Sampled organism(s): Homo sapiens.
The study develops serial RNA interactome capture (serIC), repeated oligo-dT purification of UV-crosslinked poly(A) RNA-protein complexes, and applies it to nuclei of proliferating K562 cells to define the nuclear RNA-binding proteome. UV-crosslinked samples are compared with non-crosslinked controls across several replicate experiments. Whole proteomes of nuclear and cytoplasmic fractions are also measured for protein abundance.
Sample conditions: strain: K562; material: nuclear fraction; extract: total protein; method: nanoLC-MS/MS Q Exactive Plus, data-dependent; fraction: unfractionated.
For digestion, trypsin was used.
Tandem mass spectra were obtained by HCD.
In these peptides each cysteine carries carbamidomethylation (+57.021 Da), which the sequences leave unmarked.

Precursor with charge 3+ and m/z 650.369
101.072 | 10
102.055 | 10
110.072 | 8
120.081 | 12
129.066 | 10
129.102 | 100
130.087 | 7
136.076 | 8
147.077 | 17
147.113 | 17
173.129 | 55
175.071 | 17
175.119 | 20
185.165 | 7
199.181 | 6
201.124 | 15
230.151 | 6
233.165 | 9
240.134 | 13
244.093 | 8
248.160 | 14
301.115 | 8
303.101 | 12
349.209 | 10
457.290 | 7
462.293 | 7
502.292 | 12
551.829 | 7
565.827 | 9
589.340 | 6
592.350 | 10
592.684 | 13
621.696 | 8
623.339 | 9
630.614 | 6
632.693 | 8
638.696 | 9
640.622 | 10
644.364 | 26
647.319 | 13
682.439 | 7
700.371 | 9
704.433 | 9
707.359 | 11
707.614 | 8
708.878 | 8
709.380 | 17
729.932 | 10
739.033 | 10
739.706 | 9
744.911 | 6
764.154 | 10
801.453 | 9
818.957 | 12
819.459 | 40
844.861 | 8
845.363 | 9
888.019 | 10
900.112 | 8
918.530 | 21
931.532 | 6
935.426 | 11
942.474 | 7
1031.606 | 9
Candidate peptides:
1. SSSTKGKLELVDNKITTK | confident
PTMs: none
Calculated mass: 1948.0841 Da
Intensity explained: 48%
What each peak is: imm. E at 102.055, y_1-18 at 129.102, y_1-17 at 130.087, a_2 at 147.077, y_1 at 147.113, b_2 at 175.071, y_2-18 at 230.151, b_3-18 at 244.093, y_2 at 248.160, y_3 at 349.209, y_4 at 462.293, b_11^2+ at 565.827, y_16^3+ at 592.350, y_16^3+ 13C at 592.684, b_12^2+ at 623.339, precursor-18^3+ at 644.364, y_6 at 704.433, y_13^2+ at 729.932, y_7-18 at 801.453, y_7 at 819.459, y_16^2+ at 888.019, y_8 at 918.530, y_17^2+ at 931.532, y_9 at 1031.606